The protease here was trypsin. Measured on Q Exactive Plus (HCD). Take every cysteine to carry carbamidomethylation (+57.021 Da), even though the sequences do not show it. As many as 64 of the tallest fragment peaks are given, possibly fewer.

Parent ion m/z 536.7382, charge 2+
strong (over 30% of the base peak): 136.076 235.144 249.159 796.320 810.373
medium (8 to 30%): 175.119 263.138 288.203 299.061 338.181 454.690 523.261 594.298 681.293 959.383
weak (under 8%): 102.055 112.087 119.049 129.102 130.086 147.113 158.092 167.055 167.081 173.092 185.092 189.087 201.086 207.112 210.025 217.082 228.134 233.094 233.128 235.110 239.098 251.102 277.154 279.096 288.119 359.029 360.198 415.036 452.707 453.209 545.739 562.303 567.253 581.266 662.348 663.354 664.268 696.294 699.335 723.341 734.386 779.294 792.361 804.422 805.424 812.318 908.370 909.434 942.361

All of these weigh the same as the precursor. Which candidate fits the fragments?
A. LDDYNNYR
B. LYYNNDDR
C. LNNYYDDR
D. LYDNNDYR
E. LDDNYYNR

The answer is LYDNNDYR, option D.

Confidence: very high
Assigned peaks: {"immonium R-NH3": 112.09, "immonium Y": 136.08, "y1-NH3": 158.09, "y1": 175.12, "a2": 249.16, "int YD-CO": 251.10, "b2": 277.15, "int YD": 279.10, "y2": 338.18, "y3": 453.21, "y4": 567.25, "y5-NH3": 664.27, "y5": 681.29, "y6-NH3": 779.29, "y6": 796.32, "y7-NH3": 942.36, "y7": 959.38}